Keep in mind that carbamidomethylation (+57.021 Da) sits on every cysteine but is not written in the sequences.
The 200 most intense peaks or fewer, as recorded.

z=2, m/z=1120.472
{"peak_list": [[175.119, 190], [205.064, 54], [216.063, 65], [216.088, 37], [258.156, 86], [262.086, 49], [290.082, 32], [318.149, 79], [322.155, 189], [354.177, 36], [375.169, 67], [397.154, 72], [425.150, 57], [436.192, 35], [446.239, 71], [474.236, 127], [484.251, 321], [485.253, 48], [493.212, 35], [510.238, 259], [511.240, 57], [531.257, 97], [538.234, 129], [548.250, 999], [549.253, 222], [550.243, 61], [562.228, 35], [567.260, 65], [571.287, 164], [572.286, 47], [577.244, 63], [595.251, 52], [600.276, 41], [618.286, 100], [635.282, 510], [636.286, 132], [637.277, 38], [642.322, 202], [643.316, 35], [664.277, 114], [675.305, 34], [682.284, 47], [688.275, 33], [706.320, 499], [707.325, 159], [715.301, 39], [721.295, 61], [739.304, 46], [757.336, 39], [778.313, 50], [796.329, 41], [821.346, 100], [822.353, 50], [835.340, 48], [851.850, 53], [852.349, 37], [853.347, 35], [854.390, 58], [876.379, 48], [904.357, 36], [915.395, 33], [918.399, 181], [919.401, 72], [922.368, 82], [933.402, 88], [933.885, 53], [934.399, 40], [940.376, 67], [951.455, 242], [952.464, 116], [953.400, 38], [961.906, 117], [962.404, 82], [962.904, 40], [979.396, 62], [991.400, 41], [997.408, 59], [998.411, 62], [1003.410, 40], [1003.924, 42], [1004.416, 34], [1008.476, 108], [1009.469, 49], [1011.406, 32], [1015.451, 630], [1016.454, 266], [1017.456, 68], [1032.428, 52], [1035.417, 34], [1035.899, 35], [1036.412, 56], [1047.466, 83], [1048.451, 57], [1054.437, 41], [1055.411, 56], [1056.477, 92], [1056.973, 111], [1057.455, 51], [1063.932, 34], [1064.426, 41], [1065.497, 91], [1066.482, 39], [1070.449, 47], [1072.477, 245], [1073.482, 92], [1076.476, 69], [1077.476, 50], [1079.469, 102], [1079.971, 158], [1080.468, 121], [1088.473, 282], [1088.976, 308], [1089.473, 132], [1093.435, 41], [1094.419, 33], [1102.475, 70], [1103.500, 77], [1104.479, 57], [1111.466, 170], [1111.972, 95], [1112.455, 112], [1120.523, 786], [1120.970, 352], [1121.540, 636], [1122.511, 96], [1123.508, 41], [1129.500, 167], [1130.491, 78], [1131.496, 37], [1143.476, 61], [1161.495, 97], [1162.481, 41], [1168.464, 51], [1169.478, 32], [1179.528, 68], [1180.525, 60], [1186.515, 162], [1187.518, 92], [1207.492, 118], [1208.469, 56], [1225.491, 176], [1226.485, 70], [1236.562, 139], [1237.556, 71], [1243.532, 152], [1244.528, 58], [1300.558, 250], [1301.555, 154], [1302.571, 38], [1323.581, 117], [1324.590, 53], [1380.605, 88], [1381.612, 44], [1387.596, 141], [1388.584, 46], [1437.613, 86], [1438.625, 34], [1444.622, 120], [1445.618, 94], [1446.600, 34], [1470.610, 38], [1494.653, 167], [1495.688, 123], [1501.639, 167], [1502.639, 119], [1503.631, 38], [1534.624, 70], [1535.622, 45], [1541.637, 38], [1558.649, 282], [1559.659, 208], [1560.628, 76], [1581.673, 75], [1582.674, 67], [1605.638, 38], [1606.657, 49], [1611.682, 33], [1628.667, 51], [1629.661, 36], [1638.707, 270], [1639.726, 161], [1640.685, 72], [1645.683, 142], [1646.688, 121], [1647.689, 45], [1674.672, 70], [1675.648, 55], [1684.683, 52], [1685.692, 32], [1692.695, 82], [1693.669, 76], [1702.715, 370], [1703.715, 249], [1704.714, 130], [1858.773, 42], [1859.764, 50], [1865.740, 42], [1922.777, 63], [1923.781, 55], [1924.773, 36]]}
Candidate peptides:
* LGM(ox)GYGSGGGSGGGGGPPDASPEM(ox)R | near certain, 99%
PTMs: oxidation on M3 and oxidation on M24
Elemental formula: C89H138N28O36S2
Cleavages seen: 23 of 24
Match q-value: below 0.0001
Protein: RRM domain-containing protein (Esi_0005_0014, D8LNL8)
Position in protein: 447-471
Neutral mass: 2238.929 Da
Peak annotations: 175.119 [y1], 205.064 [int GM(ox)], 258.156 [y2-CH4SO], 262.086 [int GM(ox)G], 318.149 [b3], 322.155 [y2], 375.169 [b4], 425.150 [int GM(ox)GY], 474.236 [b5-CH4SO], 484.251 [y4-CH4SO], 485.253 [y4-CH4SO M+1], 510.238 [a5], 511.240 [a5 M+1], 531.257 [b6-CH4SO], 538.234 [b5], 548.250 [y4], 549.253 [y4 M+1], 567.260 [a6], 571.287 [y5-CH4SO], 572.286 [y5-CH4SO M+1], 577.244 [b6-H2O], 595.251 [b6], 618.286 [b7-CH4SO], 635.282 [y5], 636.286 [y5 M+1], 642.322 [y6-CH4SO], 664.277 [b7-H2O], 682.284 [b7], 706.320 [y6], 707.325 [y6 M+1], 721.295 [b8-H2O], 739.304 [b8], 778.313 [b9-H2O], 796.329 [b9], 821.346 [y7], 822.353 [y7 M+1], 835.340 [b10-H2O], 851.850 [y20(2+)], 852.349 [y20(2+) M+1], 918.399 [y8], 919.401 [y8 M+1], 922.368 [b11-H2O], 933.402 [y21(2+)], 940.376 [b11], 951.455 [y9-CH4SO], 952.464 [y9-CH4SO M+1], 953.400 [y22-NH3(2+)], 961.906 [y22(2+)], 962.404 [y22(2+) M+1], 962.904 [y22(2+) M+2], 979.396 [b12-H2O], 997.408 [b12], 998.411 [y9-NH3], 1008.476 [y10-CH4SO], 1015.451 [y9], 1016.454 [y9 M+1], 1017.456 [y9 M+2], 1035.417 [y23(2+)], 1036.412 [b13-H2O], 1054.437 [b13], 1055.411 [y24-NH3(2+)], 1063.932 [y24(2+)], 1064.426 [y24(2+) M+1], 1065.497 [y11-CH4SO], 1072.477 [y10], 1073.482 [y10 M+1], 1088.473 [p-CH4SO(2+)], 1088.976 [p-CH4SO(2+) M+1], 1089.473 [p-CH4SO(2+) M+2], 1093.435 [b14-H2O], 1111.466 [b14], 1112.455 [y11-NH3], 1122.511 [y12-CH4SO], 1123.508 [y12-CH4SO M+1], 1129.500 [y11], 1161.495 [b16-CH4SO], 1168.464 [b15], 1186.515 [y12], 1187.518 [y12 M+1], 1207.492 [b16-H2O], 1225.491 [b16], 1226.485 [b16 M+1], 1236.562 [y14-CH4SO], 1237.556 [y14-CH4SO M+1], 1243.532 [y13], 1244.528 [y13 M+1], 1300.558 [y14], 1301.555 [y14 M+1], 1387.596 [y15], 1444.622 [y16], 1445.618 [y16 M+1], 1494.653 [y18-CH4SO], 1501.639 [y17], 1502.639 [y17 M+1], 1503.631 [y17 M+2], 1534.624 [b19], 1535.622 [b19 M+1], 1541.637 [y18-NH3], 1558.649 [y18], 1559.659 [y18 M+1], 1605.638 [b20], 1628.667 [y19-NH3], 1629.661 [y19-NH3 M+1], 1638.707 [y20-CH4SO], 1645.683 [y19], 1646.688 [y19 M+1], 1647.689 [y19 M+2], 1674.672 [b21-H2O], 1684.683 [y20-H2O], 1685.692 [y20-H2O M+1], 1692.695 [b21], 1702.715 [y20], 1703.715 [y20 M+1], 1704.714 [y20 M+2], 1922.777 [y22], 1923.781 [y22 M+1], 1924.773 [y22 M+2]

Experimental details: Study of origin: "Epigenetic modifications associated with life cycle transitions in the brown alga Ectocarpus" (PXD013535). Organism: Ectocarpus siliculosus. Recorded for this sample: strain: Ec32; material: histones from isolated nuclei; extract: acid-extracted histones, SDS-PAGE gel band, protease digest. The protease used was trypsin. Peptides were fragmented with HCD and the spectra were recorded on Q Exactive HF-X.